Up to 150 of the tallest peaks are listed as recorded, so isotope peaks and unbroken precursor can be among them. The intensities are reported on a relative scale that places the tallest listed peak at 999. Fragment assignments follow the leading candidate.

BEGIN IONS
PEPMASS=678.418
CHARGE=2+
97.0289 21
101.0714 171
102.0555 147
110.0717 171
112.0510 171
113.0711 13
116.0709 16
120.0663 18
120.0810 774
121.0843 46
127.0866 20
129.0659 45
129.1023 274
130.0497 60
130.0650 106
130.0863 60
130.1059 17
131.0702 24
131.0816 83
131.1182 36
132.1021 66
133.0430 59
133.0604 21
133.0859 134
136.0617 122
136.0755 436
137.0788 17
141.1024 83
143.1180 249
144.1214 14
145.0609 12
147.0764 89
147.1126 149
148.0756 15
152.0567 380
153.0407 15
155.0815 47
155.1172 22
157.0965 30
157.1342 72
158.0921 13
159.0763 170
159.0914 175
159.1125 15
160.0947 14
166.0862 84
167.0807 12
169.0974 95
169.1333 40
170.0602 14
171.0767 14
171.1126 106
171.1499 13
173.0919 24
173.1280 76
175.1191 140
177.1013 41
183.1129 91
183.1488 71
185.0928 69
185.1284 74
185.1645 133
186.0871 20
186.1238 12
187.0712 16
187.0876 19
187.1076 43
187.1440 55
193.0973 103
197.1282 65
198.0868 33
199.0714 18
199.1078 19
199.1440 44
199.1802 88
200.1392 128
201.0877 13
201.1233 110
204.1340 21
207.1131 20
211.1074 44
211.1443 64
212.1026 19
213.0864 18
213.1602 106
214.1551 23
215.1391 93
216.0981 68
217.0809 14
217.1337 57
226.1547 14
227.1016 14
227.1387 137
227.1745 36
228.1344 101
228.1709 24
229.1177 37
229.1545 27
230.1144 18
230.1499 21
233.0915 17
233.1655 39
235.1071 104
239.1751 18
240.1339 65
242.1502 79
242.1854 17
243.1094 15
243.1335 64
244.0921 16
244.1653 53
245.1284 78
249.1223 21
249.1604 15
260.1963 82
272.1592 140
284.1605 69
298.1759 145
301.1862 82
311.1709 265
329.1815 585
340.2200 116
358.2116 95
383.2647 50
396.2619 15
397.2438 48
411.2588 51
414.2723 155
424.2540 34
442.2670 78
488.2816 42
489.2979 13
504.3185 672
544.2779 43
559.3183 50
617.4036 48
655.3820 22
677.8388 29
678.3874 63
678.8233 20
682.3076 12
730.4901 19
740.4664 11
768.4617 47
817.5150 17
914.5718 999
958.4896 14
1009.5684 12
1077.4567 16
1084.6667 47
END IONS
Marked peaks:
ion	m/z
immonium F	120.0810
immonium F M+1	121.0843
y1-18	129.1023
y1-17	130.0863
a2	131.0816
y1	147.1126
b2	159.0763
ALG internal	242.1502
y2-18	242.1854
a3	244.1653
y2	260.1963
b3	272.1592
IPS internal	298.1759
a4	301.1862
b4-18	311.1709
b4	329.1815
LPF internal	358.2116
IPSL internal	411.2588
a5	414.2723
b5-18	424.2540
b5	442.2670
y4	504.3185
y5	617.4036
PSLLPF internal	655.3820
y6	730.4901
y7	817.5150
y8	914.5718
y10	1084.6667
Ranked matches:
* SALGIPSLLPFLK	0.99
Calculated mass: 1354.8224 Da; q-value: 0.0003; Protein: Splicing factor 3B subunit 1 (Sf3b1, Q99NB9); Taxon: Mus musculus; Order not fixed by the main ion series: S1-A2, P10-F11

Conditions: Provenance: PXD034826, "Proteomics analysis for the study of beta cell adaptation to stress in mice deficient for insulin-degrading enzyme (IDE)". The sample was obtained from Mus musculus. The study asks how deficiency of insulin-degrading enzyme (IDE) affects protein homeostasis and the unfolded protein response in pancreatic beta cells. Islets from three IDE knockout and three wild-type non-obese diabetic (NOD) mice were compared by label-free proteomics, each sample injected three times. Sample conditions: strain: NOD; material: pancreatic islets. Digestion enzyme: trypsin. MS instrument: timsTOF. These are deconvoluted peaks, so an ion of higher charge, the precursor included, can appear at its 1+ m/z.